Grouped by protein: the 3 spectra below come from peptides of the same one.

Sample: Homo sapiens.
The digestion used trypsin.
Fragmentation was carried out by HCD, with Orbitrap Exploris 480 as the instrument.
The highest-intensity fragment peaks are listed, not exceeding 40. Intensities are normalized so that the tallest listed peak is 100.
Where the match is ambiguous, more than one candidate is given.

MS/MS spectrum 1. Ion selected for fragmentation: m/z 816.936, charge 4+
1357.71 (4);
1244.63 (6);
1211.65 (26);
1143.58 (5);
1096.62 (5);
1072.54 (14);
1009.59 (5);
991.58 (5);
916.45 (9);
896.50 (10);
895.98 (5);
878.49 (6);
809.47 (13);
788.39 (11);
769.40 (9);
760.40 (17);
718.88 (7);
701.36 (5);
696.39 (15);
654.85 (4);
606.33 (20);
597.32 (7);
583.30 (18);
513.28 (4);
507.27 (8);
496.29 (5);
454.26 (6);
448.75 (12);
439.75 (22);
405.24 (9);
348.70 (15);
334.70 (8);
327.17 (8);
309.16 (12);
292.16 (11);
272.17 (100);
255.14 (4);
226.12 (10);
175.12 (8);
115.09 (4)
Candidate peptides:
1) [TMT6plex]-SHEILSISDPQTLASVLTAGVQSSLNDPR: 99%
Ions assigned: 175.12 -> y1 +R, 272.17 -> y2 +P, 701.36 -> y6, 788.39 -> y7 +S, 916.45 -> y8 +Q, 1072.54 -> y10 +GV, 1143.58 -> y11 +A, 1244.63 -> y12 +T, 1357.71 -> y13 +L, 454.26 -> b2 +[TMT6plex]-SH, 583.30 -> b3 +E, 292.16 -> b3 2+, 696.39 -> b4 +I, 348.70 -> b4 2+, 809.47 -> b5 +L, 405.24 -> b5 2+, 896.50 -> b6 +S, 448.75 -> b6 2+, 1009.59 -> b7 +I, 1096.62 -> b8 +S, 1211.65 -> b9 +D, 606.33 -> b9 2+, 654.85 -> b10 2+ +P, 718.88 -> b11 2+ +Q, 769.40 -> b12 2+ +T, 255.14 -> y2-NH3, 878.49 -> b6-H2O, 439.75 -> b6-H2O 2+, 991.58 -> b7-H2O, 496.29 -> b7-H2O 2+, 597.32 -> b9-H2O 2+, 760.40 -> b12-H2O 2+, 895.98 -> b15-H2O 2+, 226.12 -> int. PQ, 309.16 -> int. PQT-H2O, 327.17 -> int. PQT

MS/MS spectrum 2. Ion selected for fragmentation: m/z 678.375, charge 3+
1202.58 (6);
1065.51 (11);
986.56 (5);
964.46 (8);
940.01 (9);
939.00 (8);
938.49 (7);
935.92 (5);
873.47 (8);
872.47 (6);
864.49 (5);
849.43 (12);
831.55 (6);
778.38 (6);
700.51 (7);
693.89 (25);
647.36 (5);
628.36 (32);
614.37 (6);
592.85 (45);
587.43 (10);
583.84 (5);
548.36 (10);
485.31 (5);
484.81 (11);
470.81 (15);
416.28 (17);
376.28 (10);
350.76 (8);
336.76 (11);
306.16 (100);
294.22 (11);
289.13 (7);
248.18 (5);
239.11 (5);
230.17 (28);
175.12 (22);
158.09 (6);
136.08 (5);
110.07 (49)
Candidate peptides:
1) [TMT6plex]-K[TMT6plex]IMHTDAMIIDMR: 99%
Ions assigned: 175.12 -> y1 +R, 306.16 -> y2 +M, 647.36 -> y5 +IID, 849.43 -> y7 +AM, 964.46 -> y8 +D, 1065.51 -> y9 +T, 1202.58 -> y10 +H, 587.43 -> b1 +[TMT6plex]-K[TMT6plex], 294.22 -> b1 2+, 700.51 -> b2 +I, 350.76 -> b2 2+, 831.55 -> b3 +M, 416.28 -> b3 2+, 484.81 -> b4 2+ +H, 592.85 -> b6 2+ +TD, 628.36 -> b7 2+ +A, 693.89 -> b8 2+ +M, 864.49 -> b11 2+ +IID, 158.09 -> y1-NH3, 289.13 -> y2-NH3, 583.84 -> b6-H2O 2+, 239.11 -> int. HT, 110.07 -> immonium H, 230.17 -> intact tag

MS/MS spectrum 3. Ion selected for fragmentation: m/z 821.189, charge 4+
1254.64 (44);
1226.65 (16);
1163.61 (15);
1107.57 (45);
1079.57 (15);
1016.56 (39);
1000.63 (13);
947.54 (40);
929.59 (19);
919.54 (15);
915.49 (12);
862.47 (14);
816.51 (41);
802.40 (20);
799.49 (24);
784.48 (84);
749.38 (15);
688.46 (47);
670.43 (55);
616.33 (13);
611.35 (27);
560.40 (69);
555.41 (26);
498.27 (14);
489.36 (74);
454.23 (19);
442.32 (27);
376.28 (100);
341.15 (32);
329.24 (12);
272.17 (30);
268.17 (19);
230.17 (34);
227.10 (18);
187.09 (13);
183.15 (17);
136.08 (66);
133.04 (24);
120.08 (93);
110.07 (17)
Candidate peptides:
1) [TMT6plex]-VLLDNYC[Carbamidomethyl]FPENLLGM[Oxidation]QEAIQQAIK[TMT6plex]: 99%
Ions assigned: 376.28 -> y1 +K[TMT6plex], 489.36 -> y2 +I, 560.40 -> y3 +A, 688.46 -> y4 +Q, 816.51 -> y5 +Q, 929.59 -> y6 +I, 1000.63 -> y7 +A, 329.24 -> b1 +[TMT6plex]-V, 442.32 -> b2 +L, 555.41 -> b3 +L, 670.43 -> b4 +D, 784.48 -> b5 +N, 947.54 -> b6 +Y, 1107.57 -> b7 +C[Carbamidomethyl], 1254.64 -> b8 +F, 799.49 -> y5-NH3, 1079.57 -> y17-NH3 2+, 919.54 -> a6, 1226.65 -> a8, 227.10 -> int. PE, 341.15 -> int. PEN, 454.23 -> int. PENL, 120.08 -> immonium F, 133.04 -> immonium C(cam), 136.08 -> immonium Y, 230.17 -> intact tag

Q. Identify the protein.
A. Retinol-binding protein 3 (RBP3, P10745).

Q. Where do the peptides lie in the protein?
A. VLLDNYCFPENLLGMQEAIQQAIK (34-57), SHEILSISDPQTLASVLTAGVQSSLNDPR (58-86), KIMHTDAMIIDMR (1070-1082).

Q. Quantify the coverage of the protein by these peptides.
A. That is 66 of 1247 residues, so 5%.